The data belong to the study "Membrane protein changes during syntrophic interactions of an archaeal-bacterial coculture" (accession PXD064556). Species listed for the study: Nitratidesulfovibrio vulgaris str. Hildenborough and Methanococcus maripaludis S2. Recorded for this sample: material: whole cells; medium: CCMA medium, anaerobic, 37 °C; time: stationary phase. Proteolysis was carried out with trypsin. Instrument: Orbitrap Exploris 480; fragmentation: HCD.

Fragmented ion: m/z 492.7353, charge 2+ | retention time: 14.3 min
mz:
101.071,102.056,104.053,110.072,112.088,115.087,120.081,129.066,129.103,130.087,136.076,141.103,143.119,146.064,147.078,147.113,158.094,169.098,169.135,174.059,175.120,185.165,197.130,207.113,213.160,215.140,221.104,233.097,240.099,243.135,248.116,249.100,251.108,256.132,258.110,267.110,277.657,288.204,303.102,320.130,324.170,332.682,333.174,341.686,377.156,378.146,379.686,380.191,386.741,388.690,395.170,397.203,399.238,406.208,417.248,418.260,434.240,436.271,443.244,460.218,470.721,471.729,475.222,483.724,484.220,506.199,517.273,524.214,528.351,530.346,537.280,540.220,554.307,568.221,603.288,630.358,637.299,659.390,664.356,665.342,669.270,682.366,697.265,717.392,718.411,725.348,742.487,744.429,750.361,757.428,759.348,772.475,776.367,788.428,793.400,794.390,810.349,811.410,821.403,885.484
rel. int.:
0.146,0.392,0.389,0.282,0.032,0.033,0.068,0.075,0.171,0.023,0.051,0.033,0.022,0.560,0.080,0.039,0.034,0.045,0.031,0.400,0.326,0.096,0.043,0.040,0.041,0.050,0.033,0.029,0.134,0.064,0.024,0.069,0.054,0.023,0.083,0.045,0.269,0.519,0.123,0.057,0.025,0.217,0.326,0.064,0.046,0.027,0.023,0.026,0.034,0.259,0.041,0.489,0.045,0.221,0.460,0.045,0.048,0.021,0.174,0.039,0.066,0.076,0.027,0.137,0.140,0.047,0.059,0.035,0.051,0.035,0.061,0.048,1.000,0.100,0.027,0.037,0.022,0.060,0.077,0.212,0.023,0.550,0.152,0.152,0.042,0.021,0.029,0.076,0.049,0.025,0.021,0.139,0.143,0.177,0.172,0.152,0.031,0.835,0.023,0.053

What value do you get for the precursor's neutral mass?
983.456 Da, from (m/z − 1.00728) × 2.

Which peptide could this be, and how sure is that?
[+42.0106]-MEQHELR
Chance of being right: 0.99
Other candidates: none

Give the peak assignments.
554.31 y4
811.41 y6
146.06 a1
682.37 y5
288.20 y2
397.20 y6-H2O^2
417.25 y3
174.06 b1
102.06 Imm-E
104.05 Imm-M
175.12 y1
333.17 y5-NH3^2
110.07 Imm-H
277.66 y4^2
406.21 y6^2
332.68 y5-H2O^2
665.34 y5-NH3
793.40 y6-H2O
794.39 y6-NH3
697.27 b5
101.07 Imm-Q
484.22 p-NH3^2
483.72 p-H2O^2
240.10 int. EQ-H2O
303.10 b2
568.22 b4
258.11 int. EQ
664.36 y5-H2O
249.10 int. HE-H2O
243.14 int. EL
341.69 y5^2
537.28 y4-NH3
215.14 int. EL-CO
377.16 int. EQH-H2O
399.24 y3-H2O
267.11 int. HE
395.17 int. EQH
524.21 int. EQHE
158.09 y1-NH3
112.09 Imm-R-NH3
810.35 b6
380.19 int. HEL
669.27 a5
Looks chimeric with: VPASIVENR/2 at m/z 492.78, with b2 197.13, y4 517.27, y5 630.36, y6 717.39, y7 788.43, y8 885.48